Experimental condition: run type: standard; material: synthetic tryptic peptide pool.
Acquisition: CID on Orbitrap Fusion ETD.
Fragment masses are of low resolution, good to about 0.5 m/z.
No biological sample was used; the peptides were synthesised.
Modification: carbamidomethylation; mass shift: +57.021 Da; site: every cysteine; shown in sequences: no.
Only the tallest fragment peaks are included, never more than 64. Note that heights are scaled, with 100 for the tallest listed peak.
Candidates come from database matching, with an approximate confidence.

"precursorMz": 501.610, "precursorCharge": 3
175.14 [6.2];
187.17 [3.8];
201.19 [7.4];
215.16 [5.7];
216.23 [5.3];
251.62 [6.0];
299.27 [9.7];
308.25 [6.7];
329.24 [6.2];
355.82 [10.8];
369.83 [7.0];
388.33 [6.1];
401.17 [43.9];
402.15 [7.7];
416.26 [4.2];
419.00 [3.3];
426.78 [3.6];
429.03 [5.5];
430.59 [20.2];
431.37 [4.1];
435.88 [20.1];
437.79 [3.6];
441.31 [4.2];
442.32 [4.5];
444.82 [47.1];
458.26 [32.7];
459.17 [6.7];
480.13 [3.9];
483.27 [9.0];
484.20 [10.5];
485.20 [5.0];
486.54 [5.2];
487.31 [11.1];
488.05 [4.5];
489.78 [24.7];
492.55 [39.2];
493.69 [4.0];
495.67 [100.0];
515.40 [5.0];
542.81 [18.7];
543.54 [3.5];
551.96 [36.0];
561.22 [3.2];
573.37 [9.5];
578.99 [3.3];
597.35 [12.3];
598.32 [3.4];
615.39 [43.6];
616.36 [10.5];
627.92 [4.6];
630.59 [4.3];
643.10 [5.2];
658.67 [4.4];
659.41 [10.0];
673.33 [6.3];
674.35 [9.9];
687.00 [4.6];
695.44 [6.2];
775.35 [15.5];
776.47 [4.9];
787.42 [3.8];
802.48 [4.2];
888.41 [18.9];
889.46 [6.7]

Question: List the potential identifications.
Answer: ISKSEETLLTPER
Confidence: 99%

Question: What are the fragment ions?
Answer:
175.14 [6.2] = y1+;
187.17 [3.8] = ?;
201.19 [7.4] = ?;
215.16 [5.7] = ?;
216.23 [5.3] = ?;
251.62 [6.0] = ?;
299.27 [9.7] = ?;
308.25 [6.7] = ?;
329.24 [6.2] = b3+;
355.82 [10.8] = y6-H2O++;
369.83 [7.0] = ?;
388.33 [6.1] = ?;
401.17 [43.9] = y3+;
402.15 [7.7] = y3+ isotope;
416.26 [4.2] = b4+;
419.00 [3.3] = ?;
426.78 [3.6] = ?;
429.03 [5.5] = ?;
430.59 [20.2] = ?;
431.37 [4.1] = ?;
435.88 [20.1] = b8-H2O++;
437.79 [3.6] = ?;
441.31 [4.2] = ?;
442.32 [4.5] = ?;
444.82 [47.1] = b8++;
458.26 [32.7] = ?;
459.17 [6.7] = ?;
480.13 [3.9] = ?;
483.27 [9.0] = ?;
484.20 [10.5] = y4-H2O+;
485.20 [5.0] = ?;
486.54 [5.2] = ?;
487.31 [11.1] = ?;
488.05 [4.5] = ?;
489.78 [24.7] = ?;
492.55 [39.2] = b9-H2O++;
493.69 [4.0] = ?;
495.67 [100.0] = p-H2O+++;
515.40 [5.0] = ?;
542.81 [18.7] = b10-H2O++;
543.54 [3.5] = ?;
551.96 [36.0] = b10++;
561.22 [3.2] = ?;
573.37 [9.5] = ?;
578.99 [3.3] = ?;
597.35 [12.3] = y5-H2O+;
598.32 [3.4] = ?;
615.39 [43.6] = y5+;
616.36 [10.5] = y5+ isotope;
627.92 [4.6] = ?;
630.59 [4.3] = ?;
643.10 [5.2] = ?;
658.67 [4.4] = ?;
659.41 [10.0] = ?;
673.33 [6.3] = ?;
674.35 [9.9] = b6+;
687.00 [4.6] = ?;
695.44 [6.2] = y12++;
775.35 [15.5] = b7+;
776.47 [4.9] = b7+ isotope;
787.42 [3.8] = ?;
802.48 [4.2] = ?;
888.41 [18.9] = b8+;
889.46 [6.7] = b8+ isotope

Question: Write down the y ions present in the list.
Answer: y1, y3, y5 and y12.

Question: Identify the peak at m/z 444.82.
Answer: Assignment for m/z 444.82: b8++, i.e. the first 8 residues (ISKSEETL), charge 2+.

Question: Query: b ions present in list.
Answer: b3, b4, b6, b7, b8 and b10.

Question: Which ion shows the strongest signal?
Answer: For m/z 495.67, the assignment is p-H2O+++: the whole peptide after loss of water.